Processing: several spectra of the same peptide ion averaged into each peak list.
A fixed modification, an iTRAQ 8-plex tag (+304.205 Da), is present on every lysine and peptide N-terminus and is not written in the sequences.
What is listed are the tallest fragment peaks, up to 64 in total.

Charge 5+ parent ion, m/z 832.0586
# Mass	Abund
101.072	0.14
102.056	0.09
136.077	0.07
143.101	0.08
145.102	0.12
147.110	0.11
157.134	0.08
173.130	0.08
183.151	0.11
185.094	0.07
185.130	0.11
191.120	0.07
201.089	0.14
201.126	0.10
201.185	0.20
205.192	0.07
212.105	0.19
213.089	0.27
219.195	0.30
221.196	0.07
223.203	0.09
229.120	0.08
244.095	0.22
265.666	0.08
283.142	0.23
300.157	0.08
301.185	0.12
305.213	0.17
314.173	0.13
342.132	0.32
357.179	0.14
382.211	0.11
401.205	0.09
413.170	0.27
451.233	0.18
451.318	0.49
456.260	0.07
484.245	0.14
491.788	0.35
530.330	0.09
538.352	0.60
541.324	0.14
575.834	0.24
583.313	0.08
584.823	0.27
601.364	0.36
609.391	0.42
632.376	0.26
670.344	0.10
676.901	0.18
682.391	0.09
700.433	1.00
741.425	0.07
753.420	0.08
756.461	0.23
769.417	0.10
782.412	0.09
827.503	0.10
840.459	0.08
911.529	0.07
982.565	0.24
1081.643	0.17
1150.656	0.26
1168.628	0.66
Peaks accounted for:
mz,ion
101.072,imm Q
102.056,imm E
157.134,int(IA-CO)
173.130,int(SI-CO)
185.094,int(SP)
185.130,int(IA)
201.089,int(AE)
201.126,int(SI)
212.105,int(PN)
213.089,int(PD)
229.120,int(LD)
244.095,int(DQ)
283.142,int(PNA)
300.157,int(ALD)
305.213,intact tag
314.173,int(IAE)
342.132,int(PDE)
357.179,int(LDQ)
382.211,int(AVPN)
401.205,int(SIAE)
413.170,int(PDEA)
451.318,y1
484.245,int(PITGD)
530.330,b2
538.352,y2
583.313,int(PITGDV)
584.823,y8 2+
601.364,b3
609.391,y3
700.433,b4
756.461,y4
827.503,y5
911.529,b6
982.565,b7
1081.643,b8
1150.656,b9-H2O
Proposed sequence: PQAVPNAVSIAELVSPITGDVVALDQVPDEAFASK
Probability correct: 90%
Alternatives: -
Modified residues: only the fixed ones
Formula: C172[13C]14H303N45[15N]2O59
Calculated mass: 4155.2565 Da
Intensity explained: 65%
Cleavages seen: 12 of 34
Protein: PTS system N-acetylglucosamine-specific EIICBA component (nagE, P09323)
Residues: 489-523

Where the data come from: This one is from Escherichia coli. Spectra were acquired by HCD fragmentation.